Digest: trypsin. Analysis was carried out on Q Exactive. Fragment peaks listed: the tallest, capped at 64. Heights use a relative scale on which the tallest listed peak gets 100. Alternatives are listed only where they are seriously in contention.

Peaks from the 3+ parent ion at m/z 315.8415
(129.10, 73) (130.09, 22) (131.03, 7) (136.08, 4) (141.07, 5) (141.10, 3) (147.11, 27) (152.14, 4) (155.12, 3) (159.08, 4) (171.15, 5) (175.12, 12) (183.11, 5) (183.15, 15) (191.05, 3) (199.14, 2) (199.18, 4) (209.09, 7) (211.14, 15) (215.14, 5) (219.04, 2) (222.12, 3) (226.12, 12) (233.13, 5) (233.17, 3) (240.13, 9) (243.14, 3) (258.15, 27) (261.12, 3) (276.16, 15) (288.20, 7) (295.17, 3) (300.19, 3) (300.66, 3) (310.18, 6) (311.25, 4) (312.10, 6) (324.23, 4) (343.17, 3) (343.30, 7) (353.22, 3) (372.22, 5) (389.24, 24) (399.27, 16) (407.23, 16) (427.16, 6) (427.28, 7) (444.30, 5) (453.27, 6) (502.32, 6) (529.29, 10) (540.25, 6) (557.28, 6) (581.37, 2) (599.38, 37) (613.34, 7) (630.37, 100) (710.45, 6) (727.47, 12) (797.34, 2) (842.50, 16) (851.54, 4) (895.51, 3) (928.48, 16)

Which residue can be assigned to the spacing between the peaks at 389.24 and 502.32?
The step is 113.08; leucine or isoleucine (L/I) has residue mass 113.08 and matches it.

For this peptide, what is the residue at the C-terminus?
K = lysine.

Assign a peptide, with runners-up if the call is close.
CDKPLLEK
Reliability: confident
Close rivals: none found

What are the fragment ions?
129.10 (y1-H2O); 130.09 (y1-NH3); 147.11 (y1); 191.05 (a2); 219.04 (b2); 258.15 (y2-H2O); 276.16 (y2); 300.19 (y5^2+); 324.23 (int PLL); 389.24 (y3); 427.16 (b4-NH3); 453.27 (int PLLE); 502.32 (y4); 540.25 (b5-NH3); 557.28 (b5); 581.37 (y5-H2O); 599.38 (y5); 710.45 (y6-NH3); 727.47 (y6); 842.50 (y7)

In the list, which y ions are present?
y1, y2, y3, y4, y5, y6 and y7.

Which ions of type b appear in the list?
b2 and b5.